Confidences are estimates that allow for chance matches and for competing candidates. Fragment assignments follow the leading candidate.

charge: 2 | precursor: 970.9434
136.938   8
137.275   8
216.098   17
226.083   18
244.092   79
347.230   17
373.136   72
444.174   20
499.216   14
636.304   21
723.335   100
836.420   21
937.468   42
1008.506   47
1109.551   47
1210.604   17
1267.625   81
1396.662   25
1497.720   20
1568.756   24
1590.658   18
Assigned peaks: 216.098 a2, 226.083 b2-H2O, 244.092 b2, 347.230 y3, 373.136 b3, 444.174 b4, 636.304 y5, 723.335 y6, 836.420 y7, 937.468 y8, 1008.506 y9, 1109.551 y10, 1210.604 y11, 1267.625 y12, 1396.662 y13, 1497.720 y14, 1568.756 y15
Call: NEEATEGTTATLSC(cam)ELSK
Probability: 99%
Modified residues: carbamidomethylation on C14 | Monoisotopic mass: 1939.8681 Da | Intensity explained: 93% | Backbone bonds with an ion: 13 of 17 | Source protein: Obscurin (Obscn, A2AAJ9) | Position in protein: 3890-3907 | Protein's organism: Mus musculus | Observed mass: 1939.872 Da | Order not fixed by the main ion series: N1-E2, C14-E15, L16-K18

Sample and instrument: Sample origin: Mus musculus. Conditions of this sample: material: soleus muscle fiber sarcoplasm, laser-microdissected; extract: tryptic digest. Digestion protease: trypsin. The experiment used Q Exactive as its mass spectrometer.